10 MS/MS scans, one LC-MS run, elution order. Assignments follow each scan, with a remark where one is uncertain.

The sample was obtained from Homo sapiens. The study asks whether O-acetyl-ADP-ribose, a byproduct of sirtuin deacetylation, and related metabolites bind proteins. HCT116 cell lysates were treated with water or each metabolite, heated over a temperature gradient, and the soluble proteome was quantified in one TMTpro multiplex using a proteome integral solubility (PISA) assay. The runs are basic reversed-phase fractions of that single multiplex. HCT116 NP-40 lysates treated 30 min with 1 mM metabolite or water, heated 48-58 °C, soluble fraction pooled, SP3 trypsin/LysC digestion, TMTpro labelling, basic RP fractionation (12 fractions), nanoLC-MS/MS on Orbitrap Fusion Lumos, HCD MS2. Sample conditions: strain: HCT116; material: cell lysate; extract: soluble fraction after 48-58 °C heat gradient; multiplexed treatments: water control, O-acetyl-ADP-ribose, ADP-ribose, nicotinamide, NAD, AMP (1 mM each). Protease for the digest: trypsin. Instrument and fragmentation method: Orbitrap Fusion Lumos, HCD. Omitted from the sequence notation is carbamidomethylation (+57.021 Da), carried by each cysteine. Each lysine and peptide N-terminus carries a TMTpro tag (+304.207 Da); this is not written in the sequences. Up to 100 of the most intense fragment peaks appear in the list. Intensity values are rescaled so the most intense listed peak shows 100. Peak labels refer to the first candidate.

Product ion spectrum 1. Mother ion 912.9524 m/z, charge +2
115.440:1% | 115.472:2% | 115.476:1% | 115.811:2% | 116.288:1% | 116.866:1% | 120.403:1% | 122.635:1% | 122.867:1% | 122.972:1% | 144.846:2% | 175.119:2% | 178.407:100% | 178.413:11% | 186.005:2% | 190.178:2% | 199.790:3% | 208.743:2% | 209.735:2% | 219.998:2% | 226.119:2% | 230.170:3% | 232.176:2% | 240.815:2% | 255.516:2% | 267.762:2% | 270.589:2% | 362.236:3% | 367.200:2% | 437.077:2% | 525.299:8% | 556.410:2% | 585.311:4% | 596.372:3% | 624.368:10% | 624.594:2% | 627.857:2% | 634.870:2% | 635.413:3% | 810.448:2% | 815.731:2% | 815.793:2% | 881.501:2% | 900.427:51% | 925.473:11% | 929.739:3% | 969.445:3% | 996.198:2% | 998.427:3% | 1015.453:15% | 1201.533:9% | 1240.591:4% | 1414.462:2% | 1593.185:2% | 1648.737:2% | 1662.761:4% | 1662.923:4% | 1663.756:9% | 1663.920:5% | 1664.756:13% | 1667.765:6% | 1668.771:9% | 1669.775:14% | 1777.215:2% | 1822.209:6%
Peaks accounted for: y1 (175.119) | b1 (362.236) | b2 (525.299) | y5 (585.311) | a3 (596.372) | b3 (624.368) | b4 (810.448) | y9 (900.427) | b5 (925.473) | y10-NH3 (998.427) | y10 (1015.453) | y11 (1201.533) | b9 (1240.591)
Rank 1: GYVWN(deam)GGSNPQANR
Reliability: high, 99%
Also possible: none
Formula: C73[13C]7H118N22[15N]2O25
Calculated mass: 1823.8876 Da
Bond coverage: 7 of 13
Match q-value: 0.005
Precursor neutral mass: 1823.890 Da

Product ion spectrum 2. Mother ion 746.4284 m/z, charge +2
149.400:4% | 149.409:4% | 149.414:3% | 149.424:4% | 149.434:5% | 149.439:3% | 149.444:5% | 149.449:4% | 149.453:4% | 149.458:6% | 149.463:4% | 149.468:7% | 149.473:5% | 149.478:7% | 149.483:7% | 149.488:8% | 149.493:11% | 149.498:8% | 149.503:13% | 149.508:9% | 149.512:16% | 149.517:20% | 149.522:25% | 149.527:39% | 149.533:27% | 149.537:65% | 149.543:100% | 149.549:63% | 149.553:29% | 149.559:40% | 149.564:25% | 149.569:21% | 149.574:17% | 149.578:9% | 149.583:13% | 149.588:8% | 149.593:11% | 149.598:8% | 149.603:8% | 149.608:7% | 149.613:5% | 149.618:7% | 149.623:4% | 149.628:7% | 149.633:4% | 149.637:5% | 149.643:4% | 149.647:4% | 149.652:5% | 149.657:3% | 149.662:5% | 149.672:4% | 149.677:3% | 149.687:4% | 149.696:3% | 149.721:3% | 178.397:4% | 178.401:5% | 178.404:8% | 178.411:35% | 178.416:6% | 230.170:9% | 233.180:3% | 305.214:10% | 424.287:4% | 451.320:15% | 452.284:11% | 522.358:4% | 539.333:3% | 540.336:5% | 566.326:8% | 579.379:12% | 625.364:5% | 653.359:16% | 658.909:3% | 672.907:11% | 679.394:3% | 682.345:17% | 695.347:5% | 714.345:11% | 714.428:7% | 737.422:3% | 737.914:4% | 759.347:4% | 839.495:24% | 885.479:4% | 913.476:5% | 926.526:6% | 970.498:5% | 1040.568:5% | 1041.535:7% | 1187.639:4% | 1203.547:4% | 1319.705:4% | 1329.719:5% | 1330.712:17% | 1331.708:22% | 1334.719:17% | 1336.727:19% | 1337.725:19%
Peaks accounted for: tag ion (305.214) | a1 (424.287) | y1 (451.320) | b1 (452.284) | y2 (522.358) | b2 (566.326) | y3 (579.379) | a3 (625.364) | b3 (653.359) | p-H2O^2+ (737.422) | p-NH3^2+ (737.914) | y5 (839.495) | a5 (885.479) | b5 (913.476) | y6 (926.526) | b6 (970.498) | y7 (1040.568) | b7 (1041.535)
Rank 1: FNSPYGAK
Reliability: medium, 75%
Also possible: none
Precursor neutral mass: 1490.842 Da

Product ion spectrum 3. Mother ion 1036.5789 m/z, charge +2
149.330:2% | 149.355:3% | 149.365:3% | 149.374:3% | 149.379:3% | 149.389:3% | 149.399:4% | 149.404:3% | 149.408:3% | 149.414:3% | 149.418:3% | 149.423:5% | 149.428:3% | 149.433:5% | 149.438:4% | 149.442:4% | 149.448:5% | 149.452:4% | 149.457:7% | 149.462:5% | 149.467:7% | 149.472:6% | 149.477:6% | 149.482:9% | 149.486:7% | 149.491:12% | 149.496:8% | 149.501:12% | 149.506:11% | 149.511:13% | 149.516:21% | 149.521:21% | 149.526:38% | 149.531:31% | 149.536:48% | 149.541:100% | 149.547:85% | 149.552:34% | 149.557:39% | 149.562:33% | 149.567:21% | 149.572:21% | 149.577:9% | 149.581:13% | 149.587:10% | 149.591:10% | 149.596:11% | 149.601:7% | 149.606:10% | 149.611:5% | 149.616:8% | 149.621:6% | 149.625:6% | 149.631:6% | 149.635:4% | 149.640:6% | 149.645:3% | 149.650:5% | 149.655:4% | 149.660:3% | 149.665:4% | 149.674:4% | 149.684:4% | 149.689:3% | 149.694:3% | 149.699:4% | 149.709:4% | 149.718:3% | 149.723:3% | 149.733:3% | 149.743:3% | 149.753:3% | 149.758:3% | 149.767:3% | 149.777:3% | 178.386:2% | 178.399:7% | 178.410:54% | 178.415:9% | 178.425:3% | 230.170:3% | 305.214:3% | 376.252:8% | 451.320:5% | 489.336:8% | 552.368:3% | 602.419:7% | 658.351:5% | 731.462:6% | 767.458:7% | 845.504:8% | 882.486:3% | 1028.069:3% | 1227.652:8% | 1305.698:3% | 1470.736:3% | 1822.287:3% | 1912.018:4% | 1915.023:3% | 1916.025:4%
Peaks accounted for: tag ion (305.214) | b1 (376.252) | y1 (451.320) | b2 (489.336) | y2 (552.368) | b3 (602.419) | b4 (731.462) | y4 (767.458) | b5 (845.504) | y5 (882.486) | p-NH3^2+ (1028.069) | y8 (1227.652) | b9 (1305.698) | y10 (1470.736)
Rank 1: ALIENPTFDSQTK
Reliability: fairly high, 85%
Also possible: none
Formula: C80[13C]14H152N18[15N]4O29
Calculated mass: 2071.1447 Da
Bond coverage: 9 of 12
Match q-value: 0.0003
Precursor neutral mass: 2071.143 Da

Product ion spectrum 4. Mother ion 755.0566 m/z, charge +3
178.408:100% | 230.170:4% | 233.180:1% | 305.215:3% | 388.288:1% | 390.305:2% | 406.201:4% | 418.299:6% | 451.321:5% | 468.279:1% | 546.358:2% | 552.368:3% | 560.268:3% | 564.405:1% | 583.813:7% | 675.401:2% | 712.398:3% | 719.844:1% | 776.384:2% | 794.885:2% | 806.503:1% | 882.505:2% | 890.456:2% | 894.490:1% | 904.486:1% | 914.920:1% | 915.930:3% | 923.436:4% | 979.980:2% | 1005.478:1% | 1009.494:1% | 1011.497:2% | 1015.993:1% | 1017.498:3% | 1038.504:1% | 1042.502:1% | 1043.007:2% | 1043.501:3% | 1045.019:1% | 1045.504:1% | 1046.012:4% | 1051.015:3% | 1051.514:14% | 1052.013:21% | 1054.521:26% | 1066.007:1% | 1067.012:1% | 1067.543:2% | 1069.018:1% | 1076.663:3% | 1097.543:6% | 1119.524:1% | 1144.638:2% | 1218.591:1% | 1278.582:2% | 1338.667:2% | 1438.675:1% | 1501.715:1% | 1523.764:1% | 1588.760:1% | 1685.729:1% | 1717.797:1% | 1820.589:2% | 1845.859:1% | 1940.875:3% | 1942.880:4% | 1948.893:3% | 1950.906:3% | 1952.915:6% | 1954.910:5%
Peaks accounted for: tag ion (305.215) | a1 (390.305) | b1 (418.299) | y1 (451.321) | b2 (546.358) | y2 (552.368) | b3 (675.401) | y3 (712.398) | y11^2+ (794.885) | y5 (882.505) | y13-NH3^2+ (914.920) | y13^2+ (923.436) | b7 (1119.524) | y7 (1144.638) | b8 (1218.591) | y9 (1338.667) | b10 (1438.675) | y11 (1588.760) | y12 (1717.797) | y13 (1845.859)
Rank 1: IQESYGDVYGICTK with a sodium ion in place of a proton (+21.982 Da); the site is not settled
Reliability: low, 40%
Also possible: none
Precursor neutral mass: 2262.148 Da

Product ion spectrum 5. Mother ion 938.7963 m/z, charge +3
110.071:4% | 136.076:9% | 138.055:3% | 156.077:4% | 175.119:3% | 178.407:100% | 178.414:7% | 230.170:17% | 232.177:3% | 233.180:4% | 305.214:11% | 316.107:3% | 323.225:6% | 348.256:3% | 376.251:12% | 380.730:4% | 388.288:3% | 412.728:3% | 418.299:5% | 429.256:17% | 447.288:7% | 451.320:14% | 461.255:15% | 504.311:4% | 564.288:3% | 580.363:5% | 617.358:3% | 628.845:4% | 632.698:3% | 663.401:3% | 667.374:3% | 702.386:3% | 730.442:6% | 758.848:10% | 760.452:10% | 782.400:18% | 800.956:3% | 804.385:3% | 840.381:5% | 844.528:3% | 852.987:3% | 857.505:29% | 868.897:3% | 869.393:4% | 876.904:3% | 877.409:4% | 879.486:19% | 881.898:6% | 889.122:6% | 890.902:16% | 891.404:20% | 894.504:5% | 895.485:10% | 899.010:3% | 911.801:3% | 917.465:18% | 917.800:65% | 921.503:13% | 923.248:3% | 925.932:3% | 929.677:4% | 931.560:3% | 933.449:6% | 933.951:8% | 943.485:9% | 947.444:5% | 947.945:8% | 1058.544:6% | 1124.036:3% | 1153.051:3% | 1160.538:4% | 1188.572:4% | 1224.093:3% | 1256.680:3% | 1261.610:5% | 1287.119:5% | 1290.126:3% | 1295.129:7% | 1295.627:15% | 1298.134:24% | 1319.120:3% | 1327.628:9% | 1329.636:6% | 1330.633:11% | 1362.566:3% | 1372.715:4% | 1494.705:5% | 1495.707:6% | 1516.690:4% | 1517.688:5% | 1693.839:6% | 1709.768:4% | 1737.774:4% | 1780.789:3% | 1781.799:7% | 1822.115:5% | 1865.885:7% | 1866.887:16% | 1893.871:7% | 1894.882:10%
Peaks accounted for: imm(Y) (136.076) | tag ion (305.214) | a1 (348.256) | b1 (376.251) | y4-CH4SO^2+ (380.730) | y4^2+ (412.728) | y5-CH4SO^2+ (429.256) | b2 (447.288) | y1 (451.320) | y5^2+ (461.255) | b3 (504.311) | y2 (580.363) | y3-CH4SO (663.401) | b4 (667.374) | y4-CH4SO (760.452) | b5 (782.400) | y5-CH4SO (857.505) | b6 (895.485) | p-CH4SO^3+ (917.465) | y5 (921.503) | b7 (1058.544) | b11 (1516.690) | b11 iso1 (1517.688) | b13 (1780.789) | a14 (1865.885) | b14 (1893.871) | b14 iso1 (1894.882)
Rank 1: AAGYDLYSAYDYTIPPM(ox)EK, carrying a sodium ion in place of a proton (+21.982 Da) at an undetermined site
Reliability: fairly high, 90%
Also possible: none
Precursor neutral mass: 2813.367 Da

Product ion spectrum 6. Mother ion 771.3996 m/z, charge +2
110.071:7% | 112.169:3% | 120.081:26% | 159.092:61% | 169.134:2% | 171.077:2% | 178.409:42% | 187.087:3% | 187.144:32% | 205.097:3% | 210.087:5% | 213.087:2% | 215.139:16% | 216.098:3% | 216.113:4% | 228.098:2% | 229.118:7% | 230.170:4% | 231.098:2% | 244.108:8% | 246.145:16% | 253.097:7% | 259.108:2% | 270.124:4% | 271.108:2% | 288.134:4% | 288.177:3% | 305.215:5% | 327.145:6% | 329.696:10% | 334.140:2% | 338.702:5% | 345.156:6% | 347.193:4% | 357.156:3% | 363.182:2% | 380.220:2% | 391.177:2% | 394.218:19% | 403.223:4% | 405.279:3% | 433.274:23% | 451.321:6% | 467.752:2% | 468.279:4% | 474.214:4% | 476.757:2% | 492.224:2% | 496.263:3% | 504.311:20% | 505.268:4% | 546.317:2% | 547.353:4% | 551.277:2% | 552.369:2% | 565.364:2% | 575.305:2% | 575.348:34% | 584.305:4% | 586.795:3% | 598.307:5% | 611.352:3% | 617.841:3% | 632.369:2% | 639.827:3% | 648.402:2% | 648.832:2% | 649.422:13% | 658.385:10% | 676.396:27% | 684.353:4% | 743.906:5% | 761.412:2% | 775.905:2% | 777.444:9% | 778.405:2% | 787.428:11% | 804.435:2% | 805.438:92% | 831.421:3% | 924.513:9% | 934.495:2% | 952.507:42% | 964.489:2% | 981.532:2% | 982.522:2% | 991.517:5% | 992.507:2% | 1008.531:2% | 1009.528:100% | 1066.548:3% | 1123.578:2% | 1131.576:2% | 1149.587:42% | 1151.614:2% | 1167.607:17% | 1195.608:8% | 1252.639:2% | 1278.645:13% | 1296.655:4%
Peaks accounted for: imm(F) (120.081) | imm(W) (159.092) | internal-TL-CO (187.144) | internal-FG (205.097) | internal-TE-H2O (213.087) | internal-TL (215.139) | internal-GW-CO (216.113) | y2-NH3 (229.118) | internal-TE (231.098) | internal-GW (244.108) | y2 (246.145) | internal-WT-H2O (270.124) | internal-WT (288.134) | tag ion (305.215) | internal-GWT-H2O (327.145) | internal-EFG (334.140) | internal-GWT (345.156) | y3 (347.193) | internal-FGW (391.177) | a1 (405.279) | b1 (433.274) | internal-FGWT (492.224) | b2 (504.311) | a3 (547.353) | b3 (575.348) | a4 (648.402) | b4-H2O (658.385) | b4 (676.396) | a5 (777.444) | b5-H2O (787.428) | b5 (805.438) | a6 (924.513) | b6-H2O (934.495) | b6 (952.507) | a7 (981.532) | b7-H2O (991.517) | b7-NH3 (992.507) | b7 (1009.528) | a8 (1167.607) | b8 (1195.608) | b9-H2O (1278.645) | b9 (1296.655)
Rank 1: QAATEFGWTLN
Reliability: high, 99%
Also possible: none
Formula: C64[13C]7H105N15[15N]2O21
Calculated mass: 1540.7846 Da
Bond coverage: 9 of 10
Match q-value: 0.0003
Precursor neutral mass: 1540.785 Da

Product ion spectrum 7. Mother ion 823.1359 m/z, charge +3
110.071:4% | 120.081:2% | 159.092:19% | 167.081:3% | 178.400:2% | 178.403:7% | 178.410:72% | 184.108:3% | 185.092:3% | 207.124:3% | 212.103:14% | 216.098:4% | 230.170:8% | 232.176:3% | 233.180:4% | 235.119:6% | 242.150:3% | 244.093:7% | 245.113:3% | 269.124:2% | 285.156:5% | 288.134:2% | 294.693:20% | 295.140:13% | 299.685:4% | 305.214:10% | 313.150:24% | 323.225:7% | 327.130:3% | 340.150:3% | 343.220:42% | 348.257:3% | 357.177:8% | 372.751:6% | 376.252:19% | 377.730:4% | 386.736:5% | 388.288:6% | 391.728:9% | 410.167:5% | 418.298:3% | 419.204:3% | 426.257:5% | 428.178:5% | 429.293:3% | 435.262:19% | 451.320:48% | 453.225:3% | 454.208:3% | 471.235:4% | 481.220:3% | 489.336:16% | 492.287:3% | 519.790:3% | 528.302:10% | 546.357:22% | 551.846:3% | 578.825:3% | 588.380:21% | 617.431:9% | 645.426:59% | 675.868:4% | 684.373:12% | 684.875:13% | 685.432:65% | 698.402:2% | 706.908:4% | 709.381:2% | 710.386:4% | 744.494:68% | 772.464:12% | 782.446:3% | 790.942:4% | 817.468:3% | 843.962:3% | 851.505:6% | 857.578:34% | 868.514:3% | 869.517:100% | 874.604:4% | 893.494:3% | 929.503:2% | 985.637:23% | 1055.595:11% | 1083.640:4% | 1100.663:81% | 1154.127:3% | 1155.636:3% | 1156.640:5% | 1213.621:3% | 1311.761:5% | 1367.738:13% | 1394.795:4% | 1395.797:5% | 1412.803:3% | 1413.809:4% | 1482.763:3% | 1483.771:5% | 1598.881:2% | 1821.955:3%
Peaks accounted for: imm(H) (110.071) | imm(W) (159.092) | internal-PS-H2O (167.081) | internal-PN-CO (184.108) | internal-PS (185.092) | internal-PH-CO (207.124) | internal-PN (212.103) | internal-NT (216.098) | internal-PH (235.119) | internal-LQ (242.150) | internal-QD (244.093) | internal-TW (288.134) | y2^2+ (294.693) | internal-PNT-H2O (295.140) | tag ion (305.214) | internal-PNT (313.150) | internal-DPN (327.130) | y3^2+ (343.220) | a1 (348.257) | internal-LQD (357.177) | b1 (376.252) | y4-H2O^2+ (377.730) | y4^2+ (386.736) | internal-PSPH (419.204) | y5-H2O^2+ (426.257) | internal-DPNT (428.178) | y5^2+ (435.262) | y1 (451.320) | b2 (489.336) | y6-NH3^2+ (519.790) | y6^2+ (528.302) | b3 (546.357) | y7^2+ (578.825) | y2 (588.380) | a4 (617.431) | b4 (645.426) | y9^2+ (684.373) | y9^2+ iso1 (684.875) | y3 (685.432) | b5 (744.494) | y4 (772.464) | p-NH3^3+ (817.468) | y5-H2O (851.505) | b6 (857.578) | y5 (869.517) | b7 (985.637) | y6 (1055.595) | b8-NH3 (1083.640) | b8 (1100.663) | y7 (1156.640) | b10 (1311.761) | y9 (1367.738) | b11-H2O (1394.795) | b11-H2O iso1 (1395.797) | b11 (1412.803) | b11 iso1 (1413.809) | y10 (1482.763) | b12 (1598.881)
Rank 1: ALGVVLQDPNTWPSPHK
Reliability: high, 99%
Also possible: none
Formula: C101[13C]14H181N25[15N]4O30
Calculated mass: 2466.3880 Da
Bond coverage: 15 of 16
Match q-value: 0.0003
Precursor neutral mass: 2466.386 Da

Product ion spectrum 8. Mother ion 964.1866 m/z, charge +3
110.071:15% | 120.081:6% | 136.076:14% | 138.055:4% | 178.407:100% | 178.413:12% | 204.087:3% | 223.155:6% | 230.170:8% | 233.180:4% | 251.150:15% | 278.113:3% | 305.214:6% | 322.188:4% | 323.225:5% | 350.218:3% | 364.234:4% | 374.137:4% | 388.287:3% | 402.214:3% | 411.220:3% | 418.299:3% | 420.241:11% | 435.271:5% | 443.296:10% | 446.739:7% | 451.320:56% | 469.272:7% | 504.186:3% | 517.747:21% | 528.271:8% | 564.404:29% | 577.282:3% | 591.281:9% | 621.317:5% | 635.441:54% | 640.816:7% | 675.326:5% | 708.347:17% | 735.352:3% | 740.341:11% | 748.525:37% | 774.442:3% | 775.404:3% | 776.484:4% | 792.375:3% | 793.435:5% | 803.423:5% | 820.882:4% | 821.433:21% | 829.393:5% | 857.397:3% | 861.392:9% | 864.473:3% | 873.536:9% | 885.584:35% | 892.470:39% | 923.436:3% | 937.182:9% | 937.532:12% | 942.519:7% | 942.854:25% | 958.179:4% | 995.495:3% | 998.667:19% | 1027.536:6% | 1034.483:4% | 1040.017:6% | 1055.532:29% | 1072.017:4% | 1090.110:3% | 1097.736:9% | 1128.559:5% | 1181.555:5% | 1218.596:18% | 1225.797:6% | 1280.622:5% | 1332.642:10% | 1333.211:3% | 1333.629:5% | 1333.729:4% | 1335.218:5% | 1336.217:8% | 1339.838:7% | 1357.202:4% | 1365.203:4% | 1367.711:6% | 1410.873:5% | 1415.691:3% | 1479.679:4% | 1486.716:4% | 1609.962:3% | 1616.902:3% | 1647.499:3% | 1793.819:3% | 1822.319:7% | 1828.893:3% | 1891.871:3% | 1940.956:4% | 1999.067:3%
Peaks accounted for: imm(H) (110.071) | imm(Y) (136.076) | internal-IH-CO (223.155) | internal-IH (251.150) | internal-YN (278.113) | tag ion (305.214) | internal-HLA (322.188) | internal-VIH (350.218) | internal-IHL (364.234) | b1 (420.241) | internal-IHLA (435.271) | y5^2+ (443.296) | y1 (451.320) | y2 (564.404) | b3 (621.317) | y3 (635.441) | b4 (708.347) | y4 (748.525) | a5 (793.435) | b5-H2O (803.423) | b5 (821.433) | a6 (864.473) | y5 (885.584) | b6 (892.470) | p-CH4SO^3+ (942.519) | p-CH4SO^3+ iso1 (942.854) | p-NH3^3+ (958.179) | y6 (998.667) | a7 (1027.536) | b7 (1055.532) | y7 (1097.736) | b8 (1218.596) | y9 (1225.797) | b9 (1332.642) | y10 (1339.838) | y11 (1410.873) | b10 (1479.679) | b11-CH4SO (1486.716) | b15 (1891.871) | b16-CH4SO (1940.956)
Rank 1: DSNSLAYYNM(ox)ANGAVIHLALK with an M+1 precursor
Reliability: high, 99%
Also possible: none
Formula: C116[13C]14H207N29[15N]4O38S
Calculated mass: 2888.5352 Da
Bond coverage: 18 of 20
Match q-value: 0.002
Precursor neutral mass: 2889.538 Da (M+1 peak)

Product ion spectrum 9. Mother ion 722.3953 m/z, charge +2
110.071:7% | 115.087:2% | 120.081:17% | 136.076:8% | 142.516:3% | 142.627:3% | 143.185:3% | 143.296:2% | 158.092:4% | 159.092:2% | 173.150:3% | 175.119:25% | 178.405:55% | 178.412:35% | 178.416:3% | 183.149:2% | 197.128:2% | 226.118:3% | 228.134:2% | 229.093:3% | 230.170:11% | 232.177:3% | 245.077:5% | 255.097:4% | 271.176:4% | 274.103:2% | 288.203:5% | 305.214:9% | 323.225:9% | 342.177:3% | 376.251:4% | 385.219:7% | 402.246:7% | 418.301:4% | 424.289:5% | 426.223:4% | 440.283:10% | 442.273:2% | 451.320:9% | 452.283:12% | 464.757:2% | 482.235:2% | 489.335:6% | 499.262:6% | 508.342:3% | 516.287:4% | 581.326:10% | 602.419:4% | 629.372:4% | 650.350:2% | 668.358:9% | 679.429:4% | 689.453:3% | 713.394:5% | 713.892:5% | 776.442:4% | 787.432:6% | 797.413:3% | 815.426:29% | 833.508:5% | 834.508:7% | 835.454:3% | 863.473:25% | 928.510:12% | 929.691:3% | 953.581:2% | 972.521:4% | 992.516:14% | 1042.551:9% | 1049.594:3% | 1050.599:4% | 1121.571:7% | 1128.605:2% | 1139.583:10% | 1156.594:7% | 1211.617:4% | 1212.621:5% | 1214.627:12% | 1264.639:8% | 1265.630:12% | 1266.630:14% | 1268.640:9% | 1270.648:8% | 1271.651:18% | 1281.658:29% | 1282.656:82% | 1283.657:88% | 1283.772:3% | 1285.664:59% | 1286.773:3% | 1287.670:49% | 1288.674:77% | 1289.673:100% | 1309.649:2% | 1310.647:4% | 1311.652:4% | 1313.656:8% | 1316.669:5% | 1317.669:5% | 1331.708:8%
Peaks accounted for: imm(F) (120.081) | y1-NH3 (158.092) | y1 (175.119) | y2-NH3 (271.176) | y2 (288.203) | tag ion (305.214) | internal-INN (342.177) | y3-NH3 (385.219) | y3 (402.246) | a1 (424.289) | b1 (452.283) | y4-NH3 (499.262) | y4 (516.287) | b2 (581.326) | y5 (629.372) | b3-H2O (650.350) | b3 (668.358) | p-H2O^2+ (713.394) | p-NH3^2+ (713.892) | y6 (776.442) | a4 (787.432) | b4-H2O (797.413) | b4 (815.426) | y7 (863.473) | b5 (928.510) | y8 (992.516) | b6 (1042.551) | a7 (1128.605) | b7 (1156.594)
Rank 1: FESFINNLR
Reliability: fairly high, 90%
Also possible: none
Formula: C60[13C]7H103N15[15N]2O18
Calculated mass: 1442.7843 Da
Bond coverage: 8 of 8
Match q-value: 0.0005
Precursor neutral mass: 1442.776 Da

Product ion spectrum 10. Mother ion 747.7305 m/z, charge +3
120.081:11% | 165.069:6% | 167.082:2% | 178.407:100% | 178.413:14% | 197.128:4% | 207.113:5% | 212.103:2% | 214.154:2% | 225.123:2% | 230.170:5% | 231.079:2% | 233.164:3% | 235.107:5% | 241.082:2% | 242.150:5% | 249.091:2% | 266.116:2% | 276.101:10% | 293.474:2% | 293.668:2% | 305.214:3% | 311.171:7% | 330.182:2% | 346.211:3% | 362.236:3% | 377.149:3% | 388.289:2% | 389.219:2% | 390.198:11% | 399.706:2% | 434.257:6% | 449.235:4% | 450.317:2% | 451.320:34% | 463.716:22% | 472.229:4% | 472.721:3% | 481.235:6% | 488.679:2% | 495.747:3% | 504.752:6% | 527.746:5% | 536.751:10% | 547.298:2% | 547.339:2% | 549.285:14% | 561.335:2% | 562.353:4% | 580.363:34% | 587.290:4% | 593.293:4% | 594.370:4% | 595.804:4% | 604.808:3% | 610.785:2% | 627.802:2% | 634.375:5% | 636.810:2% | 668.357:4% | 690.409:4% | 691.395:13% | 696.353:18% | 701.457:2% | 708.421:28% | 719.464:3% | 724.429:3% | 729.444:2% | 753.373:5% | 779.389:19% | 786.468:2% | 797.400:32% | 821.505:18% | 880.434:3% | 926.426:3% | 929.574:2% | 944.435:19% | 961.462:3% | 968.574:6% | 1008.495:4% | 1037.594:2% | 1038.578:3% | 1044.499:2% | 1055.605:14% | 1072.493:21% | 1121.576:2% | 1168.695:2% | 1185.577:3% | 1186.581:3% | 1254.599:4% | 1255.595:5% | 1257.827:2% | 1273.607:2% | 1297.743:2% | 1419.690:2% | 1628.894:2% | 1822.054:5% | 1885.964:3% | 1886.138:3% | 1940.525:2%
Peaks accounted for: imm(F) (120.081) | internal-SF-CO (207.113) | internal-QI-CO (214.154) | internal-TM(ox)-H2O (231.079) | internal-SF (235.107) | internal-QI (242.150) | internal-TM(ox) (249.091) | internal-M(ox)Q (276.101) | tag ion (305.214) | internal-TM(ox)Q (377.149) | internal-FLQ (389.219) | b1 (434.257) | y1 (451.320) | b2 (549.285) | y2-H2O (562.353) | y2 (580.363) | a3 (668.357) | y3-H2O (690.409) | y3-NH3 (691.395) | b3 (696.353) | y3 (708.421) | b4-H2O (779.389) | b4 (797.400) | y4 (821.505) | b5-CH4SO (880.434) | b5-H2O (926.426) | b5 (944.435) | y5 (968.574) | b6-CH4SO (1008.495) | y6-H2O (1037.594) | y6-NH3 (1038.578) | a6 (1044.499) | y6 (1055.605) | b6 (1072.493) | b7-CH4SO (1121.576) | y7 (1168.695) | b7 (1185.577) | b7 iso1 (1186.581) | b8-H2O (1254.599) | b8-H2O iso1 (1255.595) | b9 (1419.690)
Rank 1: EDFTM(ox)QISFLQEK with an M+1 precursor
Reliability: high, 99%
Also possible: none
Formula: C88[13C]14H160N18[15N]4O31S
Calculated mass: 2239.1692 Da
Bond coverage: 12 of 12
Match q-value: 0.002
Precursor neutral mass: 2240.170 Da (M+1 peak)